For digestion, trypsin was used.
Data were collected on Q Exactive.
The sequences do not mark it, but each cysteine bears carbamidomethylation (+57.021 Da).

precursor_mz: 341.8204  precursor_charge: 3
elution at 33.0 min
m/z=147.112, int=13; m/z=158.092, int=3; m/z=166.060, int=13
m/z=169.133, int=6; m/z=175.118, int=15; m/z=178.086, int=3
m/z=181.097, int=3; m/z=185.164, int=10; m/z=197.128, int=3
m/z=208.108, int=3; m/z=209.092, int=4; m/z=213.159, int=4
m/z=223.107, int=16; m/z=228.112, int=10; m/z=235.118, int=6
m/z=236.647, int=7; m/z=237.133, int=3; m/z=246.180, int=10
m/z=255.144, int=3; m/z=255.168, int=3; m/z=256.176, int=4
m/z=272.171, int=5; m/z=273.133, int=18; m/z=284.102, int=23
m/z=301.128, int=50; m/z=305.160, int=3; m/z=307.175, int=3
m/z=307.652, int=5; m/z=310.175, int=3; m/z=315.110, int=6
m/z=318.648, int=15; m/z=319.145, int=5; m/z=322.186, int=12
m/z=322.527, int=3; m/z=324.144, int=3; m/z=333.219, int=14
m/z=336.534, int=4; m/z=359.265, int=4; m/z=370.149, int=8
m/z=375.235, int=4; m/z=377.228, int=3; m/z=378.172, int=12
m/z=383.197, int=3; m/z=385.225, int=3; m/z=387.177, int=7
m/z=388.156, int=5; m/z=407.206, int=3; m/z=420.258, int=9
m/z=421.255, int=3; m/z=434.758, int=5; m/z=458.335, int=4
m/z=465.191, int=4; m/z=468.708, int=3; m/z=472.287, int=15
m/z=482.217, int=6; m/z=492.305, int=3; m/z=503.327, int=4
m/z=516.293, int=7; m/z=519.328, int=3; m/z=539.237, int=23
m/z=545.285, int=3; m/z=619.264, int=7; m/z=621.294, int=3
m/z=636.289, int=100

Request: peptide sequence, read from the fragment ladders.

For the precursor at m/z 341.8204 in charge state 3+, the neutral mass is 1022.439 Da.

From the C-terminus, the y series, with water plus one proton (19.018) as its origin:
y1 175.118: +156.100 = R
y2 322.186: +147.068 = F
y3 482.217: +160.031 = C(+57.02)
y4 539.237: +57.020 = G
y5 636.289: +97.052 = P
From the end of the y ladder to the whole peptide (MH+): 387.16 = a gap, left open

These singly charged ions give only part of the sequence: <gap 387.16>PGCFR.

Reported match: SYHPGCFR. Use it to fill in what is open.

- SYH: calculated 387.154, observed 387.16
Its calculated mass is 1022.439 Da, and the precursor gives 1022.439.

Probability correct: 0.99
Matched peaks:
636.29  y5
301.13  YH internal
539.24  y4
273.13  YH-CO internal
223.11  a2
175.12  y1
318.65  y5^2
322.19  y2
370.15  b3-H2O
387.18  y6^2
619.26  y5-NH3
482.22  y3
235.12  HP internal
315.11  PGC internal
388.16  b3
465.19  y3-NH3
305.16  y2-NH3
468.71  y7^2
158.09  y1-NH3